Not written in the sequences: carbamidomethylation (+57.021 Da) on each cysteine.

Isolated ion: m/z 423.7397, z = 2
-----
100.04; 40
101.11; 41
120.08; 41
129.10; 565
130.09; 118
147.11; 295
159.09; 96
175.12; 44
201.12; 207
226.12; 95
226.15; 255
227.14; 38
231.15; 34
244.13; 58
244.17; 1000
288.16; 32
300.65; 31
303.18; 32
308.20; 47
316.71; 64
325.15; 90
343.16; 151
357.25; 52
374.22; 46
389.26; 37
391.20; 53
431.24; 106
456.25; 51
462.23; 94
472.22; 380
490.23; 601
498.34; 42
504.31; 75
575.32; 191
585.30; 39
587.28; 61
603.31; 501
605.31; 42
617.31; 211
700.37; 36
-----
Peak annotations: 147.11 (y1 +K), 244.17 (y2 +P), 357.25 (y3 +I), 504.31 (y4 +F), 316.71 (y5 2+ +K), 374.22 (y6 2+ +D), 100.04 (b1 +[Acetyl]-G), 343.16 (b3 +DK), 490.23 (b4 +F), 603.31 (b5 +I), 700.37 (b6 +P), 129.10 (y1-H2O), 130.09 (y1-NH3), 226.15 (y2-H2O), 227.14 (y2-NH3), 308.20 (y5-NH3 2+), 325.15 (b3-H2O), 472.22 (b4-H2O), 585.30 (b5-H2O), 462.23 (a4), 575.32 (a5), 389.26 (internal KFI), 391.20 (internal DKF), 101.11 (imm(K)), 120.08 (imm(F))
Putative peptide: [Acetyl]-GDKFIPK (prob. 85%); else something else (prob. 15%)
Mass error: +0.2 ppm
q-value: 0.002
Neutral mass: 845.465 Da
Order taken from the database: none

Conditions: Experimental condition: run type: standard; material: synthetic tryptic peptide pool. Recorded with HCD fragmentation (instrument: Orbitrap Fusion ETD). The peptides are synthetic standards.